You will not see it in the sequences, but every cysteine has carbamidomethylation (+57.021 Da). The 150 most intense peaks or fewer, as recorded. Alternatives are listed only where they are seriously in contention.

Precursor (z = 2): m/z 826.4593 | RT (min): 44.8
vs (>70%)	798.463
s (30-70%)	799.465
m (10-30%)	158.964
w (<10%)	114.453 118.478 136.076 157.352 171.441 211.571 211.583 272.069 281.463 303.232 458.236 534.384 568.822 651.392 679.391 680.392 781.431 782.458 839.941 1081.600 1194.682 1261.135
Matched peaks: 1081.60 (y10); 1194.68 (y11); 458.24 (b4)
Top hit: SRVDLPTNAPELIAR (weak, 60%); alternatively something else (weak, 40%)
Observed mass: 1650.904 Da

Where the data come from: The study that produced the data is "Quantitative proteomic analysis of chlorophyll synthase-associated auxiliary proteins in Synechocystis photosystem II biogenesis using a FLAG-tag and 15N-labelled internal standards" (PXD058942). The analysed material came from Synechocystis sp. PCC 6803. Protease used: trypsin. MS/MS acquired on Q Exactive HF.